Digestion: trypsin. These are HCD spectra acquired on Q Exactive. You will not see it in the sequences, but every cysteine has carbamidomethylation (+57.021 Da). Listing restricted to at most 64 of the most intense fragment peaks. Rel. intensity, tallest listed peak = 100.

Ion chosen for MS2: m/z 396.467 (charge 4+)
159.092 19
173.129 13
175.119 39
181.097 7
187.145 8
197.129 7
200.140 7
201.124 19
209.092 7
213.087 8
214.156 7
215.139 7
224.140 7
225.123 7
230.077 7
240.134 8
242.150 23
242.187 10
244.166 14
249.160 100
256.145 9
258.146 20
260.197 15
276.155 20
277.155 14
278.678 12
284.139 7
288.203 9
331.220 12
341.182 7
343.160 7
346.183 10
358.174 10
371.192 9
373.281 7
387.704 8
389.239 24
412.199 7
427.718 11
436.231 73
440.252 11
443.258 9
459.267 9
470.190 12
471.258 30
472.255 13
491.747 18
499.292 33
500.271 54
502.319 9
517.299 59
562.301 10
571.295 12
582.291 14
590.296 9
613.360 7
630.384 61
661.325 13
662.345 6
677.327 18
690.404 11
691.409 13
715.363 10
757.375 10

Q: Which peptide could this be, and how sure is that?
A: IKNDIQPWQERR (secure, 99%)

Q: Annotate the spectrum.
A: [(436.231, "y6++"), (175.119, "y1"), (471.258, "b4"), (159.092, "imm. W"), (491.747, "y7-NH3++"), (571.295, "y4-NH3"), (331.220, "y2"), (427.718, "y6-NH3++"), (242.187, "b2"), (757.375, "y5-NH3"), (358.174, "KND internal"), (562.301, "b9++"), (387.704, "y5++"), (412.199, "QPW internal"), (343.160, "NDI internal")]

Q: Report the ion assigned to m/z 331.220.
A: The ion observed at m/z 331.220 is y2. It represents the last 2 residues (RR), charge 1+.

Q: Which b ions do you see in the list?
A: b2, b4 and b9.

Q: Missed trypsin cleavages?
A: The sequence shows 2: after K2 and R11.